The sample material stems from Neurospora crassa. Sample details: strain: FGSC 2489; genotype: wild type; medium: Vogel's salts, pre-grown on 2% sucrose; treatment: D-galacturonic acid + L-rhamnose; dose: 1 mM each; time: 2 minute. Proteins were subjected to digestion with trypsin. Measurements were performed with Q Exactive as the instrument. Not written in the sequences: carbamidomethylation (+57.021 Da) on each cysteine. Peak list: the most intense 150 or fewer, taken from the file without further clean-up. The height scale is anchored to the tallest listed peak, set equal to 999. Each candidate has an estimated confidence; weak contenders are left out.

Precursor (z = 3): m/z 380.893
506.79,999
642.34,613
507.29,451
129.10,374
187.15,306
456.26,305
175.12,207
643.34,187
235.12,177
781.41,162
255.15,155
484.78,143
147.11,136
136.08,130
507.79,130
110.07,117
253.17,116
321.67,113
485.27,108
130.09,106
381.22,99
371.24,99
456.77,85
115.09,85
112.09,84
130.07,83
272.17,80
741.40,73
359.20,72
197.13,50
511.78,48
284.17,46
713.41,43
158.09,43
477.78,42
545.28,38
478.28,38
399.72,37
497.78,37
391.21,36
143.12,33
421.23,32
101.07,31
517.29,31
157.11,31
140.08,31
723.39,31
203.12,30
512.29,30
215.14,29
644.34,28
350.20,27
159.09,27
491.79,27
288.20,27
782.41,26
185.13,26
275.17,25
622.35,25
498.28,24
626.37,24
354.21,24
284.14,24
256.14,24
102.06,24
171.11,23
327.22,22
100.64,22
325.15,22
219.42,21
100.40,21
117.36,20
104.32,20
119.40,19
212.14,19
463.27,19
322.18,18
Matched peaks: 506.79 is y8^2+ | 642.34 is y5 | 507.29 is y8^2+ 13C | 187.15 is int(TI-28) | 456.26 is y7^2+ | 175.12 is y1 | 643.34 is y5 13C | 781.41 is y6-17 | 255.15 is y2-17 | 507.79 is y8^2+ 13C2 | 321.67 is y5^2+ | 456.77 is y7^2+ 13C | 112.09 is R-17 immonium | 272.17 is y2 | 359.20 is y3 | 197.13 is int(TI-18) | 158.09 is y1-17 | 545.28 is y4 | 399.72 is y6^2+ | 497.78 is y8-18^2+ | 391.21 is y6-17^2+ | 157.11 is y1-18 | 215.14 is int(TI) | 159.09 is W immonium | 782.41 is y6-17 13C | 284.14 is int(PW) | 256.14 is int(PW-28) | 212.14 is b2-18
Match: KTIRPWSPR [firm]
Explained intensity: 61% | Cleavages seen: 8 of 8 | Measured neutral mass: 1139.657 Da | Residues the ladder does not order: none